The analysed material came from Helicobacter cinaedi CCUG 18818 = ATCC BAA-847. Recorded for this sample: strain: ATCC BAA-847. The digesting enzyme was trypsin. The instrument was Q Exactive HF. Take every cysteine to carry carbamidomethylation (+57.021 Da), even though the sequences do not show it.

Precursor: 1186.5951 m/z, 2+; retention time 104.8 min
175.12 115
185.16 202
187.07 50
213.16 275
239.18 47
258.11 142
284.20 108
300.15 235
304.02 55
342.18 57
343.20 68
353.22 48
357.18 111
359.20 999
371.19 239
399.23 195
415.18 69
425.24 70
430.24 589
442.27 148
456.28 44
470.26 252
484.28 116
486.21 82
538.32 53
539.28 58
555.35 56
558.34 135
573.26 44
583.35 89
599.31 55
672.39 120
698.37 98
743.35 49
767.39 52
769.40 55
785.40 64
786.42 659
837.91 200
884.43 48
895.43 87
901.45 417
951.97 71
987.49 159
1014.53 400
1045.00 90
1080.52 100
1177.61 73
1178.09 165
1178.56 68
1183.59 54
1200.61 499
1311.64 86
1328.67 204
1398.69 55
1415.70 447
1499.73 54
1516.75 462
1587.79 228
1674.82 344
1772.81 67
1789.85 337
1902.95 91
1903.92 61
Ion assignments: 175.12 -> y1 +R, 359.20 -> y3 +PS, 430.24 -> y4 +A, 558.34 -> y5 +K, 786.42 -> y7 +NN, 901.45 -> y8 +D, 1014.53 -> y9 +L, 1200.61 -> y10 +W, 1328.67 -> y11 +Q, 1415.70 -> y12 +S, 1516.75 -> y13 +T, 1587.79 -> y14 +A, 1674.82 -> y15 +S, 837.91 -> y15^2+, 1789.85 -> y16 +D, 895.43 -> y16^2+, 951.97 -> y17^2+ +L, 987.49 -> y18^2+ +A, 1045.00 -> y19^2+ +D, 1080.52 -> y20^2+ +A, 213.16 -> b2 +VL, 284.20 -> b3 +A, 399.23 -> b4 +D, 470.26 -> b5 +A, 583.35 -> b6 +L, 698.37 -> b7 +D, 785.40 -> b8 +S, 342.18 -> y3-17, 769.40 -> y7-17, 884.43 -> y8-17, 1183.59 -> y10-17, 1311.64 -> y11-17, 1398.69 -> y12-17, 1499.73 -> y13-17, 1772.81 -> y16-17, 767.39 -> b8-18, 185.16 -> a2, 442.27 -> a5, 555.35 -> a6, 1178.09 -> p-17^2+, 187.07 -> internal AD, 258.11 -> internal ADA, 300.15 -> internal LAD, 371.19 -> internal LADA, 415.18 -> internal DALD
Likeliest peptide: VLADALDSATSQWLDNNKAPSR
How sure: almost certain, 99%
Other possibilities: -
Molecular formula: C101H162N30O36
Calculated mass: 2371.1768 Da
Bonds covered: 18 of 21
Measured neutral mass: 2371.176 Da
Residues the ladder does not order: V1-L2, P20-S21